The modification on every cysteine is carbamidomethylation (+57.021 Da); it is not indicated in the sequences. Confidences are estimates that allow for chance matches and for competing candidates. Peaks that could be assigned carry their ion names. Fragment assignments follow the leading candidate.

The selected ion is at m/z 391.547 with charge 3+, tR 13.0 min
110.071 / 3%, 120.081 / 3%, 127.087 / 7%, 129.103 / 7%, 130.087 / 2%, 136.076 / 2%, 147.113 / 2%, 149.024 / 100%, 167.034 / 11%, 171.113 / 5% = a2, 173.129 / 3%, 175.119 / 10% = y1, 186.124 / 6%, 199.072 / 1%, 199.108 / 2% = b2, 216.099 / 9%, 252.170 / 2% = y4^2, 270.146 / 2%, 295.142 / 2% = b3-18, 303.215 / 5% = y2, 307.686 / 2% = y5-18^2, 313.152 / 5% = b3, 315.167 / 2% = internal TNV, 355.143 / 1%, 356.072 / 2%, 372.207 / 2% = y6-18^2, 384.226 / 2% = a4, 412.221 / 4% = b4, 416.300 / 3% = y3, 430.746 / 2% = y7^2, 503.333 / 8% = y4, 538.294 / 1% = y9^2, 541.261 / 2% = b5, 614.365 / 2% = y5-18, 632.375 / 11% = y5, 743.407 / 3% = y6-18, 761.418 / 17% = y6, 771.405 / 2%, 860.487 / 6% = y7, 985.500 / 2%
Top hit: PTNVEESLKR
Chance of being right: 0.99
Modifications: none
Chemical formula: C49H85N15O18
Monoisotopic mass: 1171.6197 Da
Matched intensity: 37%
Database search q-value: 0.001
Protein: Tropomodulin-3 (TMOD3, Q9NYL9)
Organism: Homo sapiens
Neutral mass: 1171.619 Da
Cleavage: one end was not made by the enzyme

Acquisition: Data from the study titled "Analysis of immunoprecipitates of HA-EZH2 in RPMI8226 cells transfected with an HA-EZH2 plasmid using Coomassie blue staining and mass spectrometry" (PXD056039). Biological source: Homo sapiens. Experimental condition: strain: RPMI8226; material: myeloma cell line immunoprecipitate; genotype: transfected with HA-EZH2 plasmid; treatment: anti-HA immunoprecipitation (bait HA-EZH2); extract: anti-HA immunoprecipitate, SDS-PAGE gel band, trypsin digest. enzyme=trypsin. Spectra from LTQ Orbitrap, fragmentation method HCD.